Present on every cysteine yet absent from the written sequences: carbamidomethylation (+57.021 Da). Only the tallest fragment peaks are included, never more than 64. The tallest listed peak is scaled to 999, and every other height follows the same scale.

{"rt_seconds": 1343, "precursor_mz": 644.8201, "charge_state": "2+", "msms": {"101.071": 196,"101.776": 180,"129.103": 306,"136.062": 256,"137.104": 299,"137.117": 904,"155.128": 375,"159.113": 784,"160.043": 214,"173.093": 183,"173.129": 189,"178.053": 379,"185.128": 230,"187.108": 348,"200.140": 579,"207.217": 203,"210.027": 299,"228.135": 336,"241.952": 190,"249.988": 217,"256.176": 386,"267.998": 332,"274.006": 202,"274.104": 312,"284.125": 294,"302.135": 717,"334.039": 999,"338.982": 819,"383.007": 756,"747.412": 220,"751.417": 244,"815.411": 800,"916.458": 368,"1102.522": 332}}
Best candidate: VSDATGQM(+15.99)NLTK(+8.01)
Probability correct: 99%
Mods: oxidation on M8 and a heavy SILAC label on K12
Calculated mass: 1287.6220 Da
Error: +2.8 ppm
Share of listed intensity explained: 45%
Measured neutral mass: 1287.626 Da
Identified fragments:
- 101.071: Imm-Q
- 137.117: y1-H2O
- 155.128: y1
- 159.113: a2
- 187.108: b2
- 256.176: y2
- 274.104: internal SDA
- 284.125: b3-H2O
- 302.135: b3
- 751.417: y7-CH4SO
- 815.411: y7
- 916.458: y8
- 1102.522: y10

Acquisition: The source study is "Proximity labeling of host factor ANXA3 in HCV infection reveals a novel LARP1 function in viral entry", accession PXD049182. Conditions of this sample: organism: Homo sapiens; hepatitis C virus; strain: Huh7.5; material: cell lysate streptavidin pull-down; extract: biotinylated proteins, streptavidin enrichment, in-gel trypsin digest. The proteins were cleaved with trypsin. Tandem mass spectra were obtained on Q Exactive by means of HCD fragmentation.